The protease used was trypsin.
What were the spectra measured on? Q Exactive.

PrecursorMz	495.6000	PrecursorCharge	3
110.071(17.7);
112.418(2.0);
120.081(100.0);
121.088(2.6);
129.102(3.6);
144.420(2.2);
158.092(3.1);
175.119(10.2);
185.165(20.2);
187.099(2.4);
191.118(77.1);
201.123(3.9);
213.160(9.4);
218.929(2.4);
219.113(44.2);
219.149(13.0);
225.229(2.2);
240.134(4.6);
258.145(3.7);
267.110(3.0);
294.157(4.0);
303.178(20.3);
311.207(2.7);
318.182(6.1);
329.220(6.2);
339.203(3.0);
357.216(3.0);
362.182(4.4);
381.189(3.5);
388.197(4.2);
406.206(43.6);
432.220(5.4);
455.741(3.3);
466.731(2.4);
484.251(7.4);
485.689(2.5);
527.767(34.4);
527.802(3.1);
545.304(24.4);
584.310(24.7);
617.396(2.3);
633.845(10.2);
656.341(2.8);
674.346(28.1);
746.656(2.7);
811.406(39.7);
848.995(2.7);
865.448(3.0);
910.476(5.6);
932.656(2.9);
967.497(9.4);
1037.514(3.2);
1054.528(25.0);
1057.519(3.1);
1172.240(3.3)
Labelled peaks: imm(H) at 110.071 | imm(F) at 120.081 | y1-NH3 at 158.092 | y1 at 175.119 | internal-VL-CO at 185.165 | a2 at 191.118 | internal-LS at 201.123 | internal-VL at 213.160 | b2 at 219.113 | internal-LSG-H2O at 240.134 | internal-LSG at 258.145 | internal-HE at 267.110 | internal-GVH at 294.157 | y2 at 303.178 | b3 at 318.182 | internal-VLSG at 357.216 | internal-SGVH at 381.189 | y6++ at 406.206 | y3 at 432.220 | y7++ at 455.741 | y8++ at 484.251 | y9++ at 527.767 | y4 at 545.304 | y10++ at 584.310 | y11++ at 633.845 | y5-H2O at 656.341 | y5 at 674.346 | y6 at 811.406 | y7 at 910.476 | y8 at 967.497 | y9 at 1054.528
Top hit: AFVLSGVHELEQR
Certainty: almost certain, 99%
Alternative assignments: none in contention
Modified residues: none; Monoisotopic mass: 1483.7783 Da; Precursor error: -0.1 ppm; Share of listed intensity explained: 88%; Cleavages seen: 11 of 12; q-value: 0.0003